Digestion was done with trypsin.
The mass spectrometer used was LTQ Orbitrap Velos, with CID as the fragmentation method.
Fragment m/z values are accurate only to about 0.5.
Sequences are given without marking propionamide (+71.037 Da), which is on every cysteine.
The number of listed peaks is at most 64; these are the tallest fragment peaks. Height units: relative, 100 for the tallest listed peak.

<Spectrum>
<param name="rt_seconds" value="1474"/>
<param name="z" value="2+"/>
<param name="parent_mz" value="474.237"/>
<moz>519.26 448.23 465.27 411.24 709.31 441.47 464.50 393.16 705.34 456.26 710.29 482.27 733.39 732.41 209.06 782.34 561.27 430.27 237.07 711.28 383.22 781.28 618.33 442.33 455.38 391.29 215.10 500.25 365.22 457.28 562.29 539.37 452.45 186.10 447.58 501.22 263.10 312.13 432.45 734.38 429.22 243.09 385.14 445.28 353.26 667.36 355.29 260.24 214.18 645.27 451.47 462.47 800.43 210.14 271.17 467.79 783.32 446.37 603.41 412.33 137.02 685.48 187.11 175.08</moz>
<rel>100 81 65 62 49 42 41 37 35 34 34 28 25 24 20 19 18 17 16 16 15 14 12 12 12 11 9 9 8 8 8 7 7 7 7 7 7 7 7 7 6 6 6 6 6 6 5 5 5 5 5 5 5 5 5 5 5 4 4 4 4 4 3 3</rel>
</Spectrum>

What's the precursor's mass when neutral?
946.459 Da, obtained as 2 × (m/z − 1.00728).

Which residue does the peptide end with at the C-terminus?
Glutamate, E.

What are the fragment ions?
ion	m/z
a2	215.10
b2	243.09
y2	263.10
b3-H2O	312.13
y3	391.29
b4-H2O	411.24
b4-H2O isotope	412.33
b4	429.22
y4-H2O	430.27
y4	448.23
precursor-H2O++	465.27
b5-H2O	482.27
b5	500.25
y5	519.26
b6-H2O	539.37
y6	618.33
b7-H2O	667.36
b7	685.48
y7	705.34
b8-H2O	782.34

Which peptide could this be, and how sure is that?
ELSVAGKDE, confident, 99%

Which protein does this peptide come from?
Modulator of DNA gyrase, peptidase U62 (CD630_28660, Q183U8), residues 441 to 449.